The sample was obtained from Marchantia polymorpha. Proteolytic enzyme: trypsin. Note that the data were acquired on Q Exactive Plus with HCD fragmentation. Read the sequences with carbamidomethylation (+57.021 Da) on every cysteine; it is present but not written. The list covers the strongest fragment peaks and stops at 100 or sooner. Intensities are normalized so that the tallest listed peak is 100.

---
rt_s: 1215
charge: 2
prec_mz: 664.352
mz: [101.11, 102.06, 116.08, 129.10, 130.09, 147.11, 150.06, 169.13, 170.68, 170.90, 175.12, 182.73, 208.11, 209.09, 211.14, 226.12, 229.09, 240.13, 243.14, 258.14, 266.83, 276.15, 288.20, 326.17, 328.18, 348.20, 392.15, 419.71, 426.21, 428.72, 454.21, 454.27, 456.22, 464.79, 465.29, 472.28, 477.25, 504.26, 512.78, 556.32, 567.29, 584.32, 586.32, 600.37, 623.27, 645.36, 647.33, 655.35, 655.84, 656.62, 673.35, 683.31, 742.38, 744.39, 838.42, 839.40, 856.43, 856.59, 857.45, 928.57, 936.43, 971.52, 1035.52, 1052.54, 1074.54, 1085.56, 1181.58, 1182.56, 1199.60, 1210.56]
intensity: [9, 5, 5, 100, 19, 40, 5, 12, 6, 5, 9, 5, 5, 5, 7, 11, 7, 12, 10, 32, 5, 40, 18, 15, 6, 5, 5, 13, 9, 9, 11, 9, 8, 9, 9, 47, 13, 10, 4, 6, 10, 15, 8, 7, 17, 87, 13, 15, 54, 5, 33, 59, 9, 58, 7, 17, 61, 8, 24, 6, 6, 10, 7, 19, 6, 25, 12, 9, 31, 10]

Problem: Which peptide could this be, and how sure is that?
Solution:
  KNNNLASNPVEK: confident, 99%

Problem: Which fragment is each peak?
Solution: 147.11 -> y1, 276.15 -> y2, 472.28 -> y4, 586.32 -> y5, 673.35 -> y6, 744.39 -> y7, 971.52 -> y9, 1085.56 -> y10, 1199.60 -> y11, 243.14 -> b2, 584.32 -> b5, 655.35 -> b6, 328.18 -> b6²⁺, 742.38 -> b7, 856.43 -> b8, 428.72 -> b8²⁺, 477.25 -> b9²⁺, 1052.54 -> b10, 1181.58 -> b11, 129.10 -> y1-H2O, 130.09 -> y1-NH3, 258.14 -> y2-H2O, 454.27 -> y4-H2O, 1182.56 -> y11-NH3, 226.12 -> b2-NH3, 454.21 -> b4-NH3, 567.29 -> b5-NH3, 838.42 -> b8-H2O, 839.40 -> b8-NH3, 419.71 -> b8-H2O²⁺, 1035.52 -> b10-NH3, 101.11 -> a1, 556.32 -> a5, 655.84 -> precursor-NH3²⁺, 229.09 -> internal NN, 326.17 -> internal PVE, 456.22 -> internal NNNL, 102.06 -> imm E

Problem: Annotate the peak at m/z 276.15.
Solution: That's y2 at m/z 276.15, in other words the last 2 residues (EK), charge 1+.

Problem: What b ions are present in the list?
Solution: b2, b5, b6, b7, b8, b9, b10 and b11.

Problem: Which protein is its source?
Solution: Uncharacterized protein (Mp_4g15750, A0AAF6BAA6), residues 173 to 184 (other genes whose proteins hold it: 1).

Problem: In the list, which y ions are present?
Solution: y1, y2, y4, y5, y6, y7, y9, y10 and y11.